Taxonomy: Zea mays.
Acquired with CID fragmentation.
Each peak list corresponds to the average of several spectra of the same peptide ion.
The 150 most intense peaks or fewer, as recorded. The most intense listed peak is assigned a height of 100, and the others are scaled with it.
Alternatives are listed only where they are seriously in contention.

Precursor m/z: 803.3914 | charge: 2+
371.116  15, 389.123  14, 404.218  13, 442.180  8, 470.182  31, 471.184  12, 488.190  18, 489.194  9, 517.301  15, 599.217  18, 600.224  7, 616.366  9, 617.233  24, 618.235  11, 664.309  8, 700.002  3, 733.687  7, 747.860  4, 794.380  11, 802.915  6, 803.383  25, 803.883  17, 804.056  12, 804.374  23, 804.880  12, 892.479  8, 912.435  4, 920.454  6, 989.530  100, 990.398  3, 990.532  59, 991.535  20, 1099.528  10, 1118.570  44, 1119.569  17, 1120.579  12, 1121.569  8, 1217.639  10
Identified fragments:
- 404.218: y4
- 517.301: y5 +I
- 616.366: y6 +V
- 892.479: y8 +FE
- 989.530: y9 +P
- 1118.570: y10 +E
- 1217.639: y11 +V
- 389.123: b4
- 488.190: b5 +V
- 617.233: b6 +E
- 990.398: b9 +PFE
- 371.116: b4-H2O
- 470.182: b5-H2O
- 599.217: b6-H2O
- 794.380: precursor-H2O++
- 803.383: precursor++
- 471.184: b5-H2O 13C
- 489.194: b5 13C
- 600.224: b6-H2O 13C
- 618.235: b6 13C
- 803.883: precursor++ 13C
- 804.374: precursor++ 13C2
- 804.880: precursor++ 13C3
- 990.532: y9 13C
- 991.535: y9 13C2
- 1119.569: y10 13C
- 1120.579: y10 13C2
- 1121.569: y10 13C3
Shortlist:
- DDGTVEPFEVIGTAR (0.99)
Modified residues: none
Molecular formula: C69H108N18O26
Monoisotopic mass: 1604.7682 Da
Cleavages seen: 7 of 14